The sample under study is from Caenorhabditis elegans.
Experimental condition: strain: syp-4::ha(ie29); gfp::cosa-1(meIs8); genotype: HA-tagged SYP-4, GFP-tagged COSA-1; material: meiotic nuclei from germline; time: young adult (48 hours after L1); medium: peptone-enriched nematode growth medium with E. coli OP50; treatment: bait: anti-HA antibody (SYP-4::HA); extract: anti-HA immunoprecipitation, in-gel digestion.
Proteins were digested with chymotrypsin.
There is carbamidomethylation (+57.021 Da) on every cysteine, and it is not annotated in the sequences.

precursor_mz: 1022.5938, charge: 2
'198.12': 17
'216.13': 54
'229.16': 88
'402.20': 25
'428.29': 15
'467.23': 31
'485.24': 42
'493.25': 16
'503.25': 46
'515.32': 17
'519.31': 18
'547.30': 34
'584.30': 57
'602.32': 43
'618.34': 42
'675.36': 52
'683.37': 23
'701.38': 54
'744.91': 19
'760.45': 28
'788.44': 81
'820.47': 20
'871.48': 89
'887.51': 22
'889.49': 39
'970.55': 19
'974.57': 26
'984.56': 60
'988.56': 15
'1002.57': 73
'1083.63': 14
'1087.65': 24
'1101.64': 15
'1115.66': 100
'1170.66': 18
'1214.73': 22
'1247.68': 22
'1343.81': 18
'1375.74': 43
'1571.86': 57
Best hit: DASKTVVPVVGGHAGITIIPL
Probability correct: 90%
Share of listed intensity explained: 39%; Bond coverage: 8 of 20; Taxon: Caenorhabditis elegans
Interpreted peaks: 229.16 = y2, 1343.81 = y14, 402.20 = b4, 503.25 = b5, 602.32 = b6, 701.38 = b7, 1247.68 = b13, 1375.74 = b15, 744.91 = b16^2+, 485.24 = b5-H2O, 584.30 = b6-H2O, 683.37 = b7-H2O, 547.30 = b12-NH3^2+, 1571.86 = b17-H2O, 428.29 = int(KTVV)